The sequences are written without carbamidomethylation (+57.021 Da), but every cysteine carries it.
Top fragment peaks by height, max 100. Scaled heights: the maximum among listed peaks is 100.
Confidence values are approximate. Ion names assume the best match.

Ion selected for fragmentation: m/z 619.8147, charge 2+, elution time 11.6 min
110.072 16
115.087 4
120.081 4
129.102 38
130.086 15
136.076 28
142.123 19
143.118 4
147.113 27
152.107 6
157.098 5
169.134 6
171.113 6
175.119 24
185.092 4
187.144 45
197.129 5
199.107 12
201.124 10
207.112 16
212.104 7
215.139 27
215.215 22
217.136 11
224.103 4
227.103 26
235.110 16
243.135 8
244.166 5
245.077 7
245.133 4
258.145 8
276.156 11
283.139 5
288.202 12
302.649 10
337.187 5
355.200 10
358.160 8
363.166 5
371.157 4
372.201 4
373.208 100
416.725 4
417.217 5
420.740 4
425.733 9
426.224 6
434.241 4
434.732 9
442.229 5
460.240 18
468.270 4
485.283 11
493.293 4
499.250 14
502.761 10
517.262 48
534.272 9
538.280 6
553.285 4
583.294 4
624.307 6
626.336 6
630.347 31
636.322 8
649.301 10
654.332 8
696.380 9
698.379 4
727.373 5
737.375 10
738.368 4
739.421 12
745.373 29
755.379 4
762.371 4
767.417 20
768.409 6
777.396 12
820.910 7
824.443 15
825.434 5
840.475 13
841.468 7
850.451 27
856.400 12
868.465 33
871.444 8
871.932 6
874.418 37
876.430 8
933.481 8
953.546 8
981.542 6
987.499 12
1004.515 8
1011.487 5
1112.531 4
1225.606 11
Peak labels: y1 +R (175.119); y4 +MLD (534.272); y5 +D (649.301); y6 +K (777.396); y8 +GV (933.481); y9 +A (1004.515); y9++ (502.761); y10++ +A (538.280); b2 +YA (235.110); b4 +AG (363.166); y9-NH3 (987.499); a2 (207.112); immonium Y (136.076)
Putative peptide: YAAGVKDMLDR
Certainty: probable, 90%
PTMs: none; Formula: C53H87N15O17S; Mass error: +1.9 ppm; Share of listed intensity explained: 13%; Protein match: Formate dehydrogenase, mitochondrial (LOC100830190, I1GYL4); Protein positions: 343-353; Observed mass: 1237.615 Da; Order taken from the database: M8-D10
Apparently also in the isolation window: LTNRPNATIEDIGSPEK/3 at m/z 618.99, with y1 (147.113); b2 (215.139); y2 (276.156); y3 (373.208); y4 (460.240); b4 (485.283); y5 (517.262); y6 (630.347); b6 (696.380); y7 (745.373); b7 (767.417); b8 (868.465); y8 (874.418); b9 (981.542)

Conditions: The sample was obtained from Brachypodium distachyon. Recorded for this sample: material: leaf; health: healthy; extract: co-immunoprecipitation eluate, in-gel trypsin digest. Digested with trypsin. The peptide ions were fragmented by HCD; the mass spectrometer was Q Exactive HF.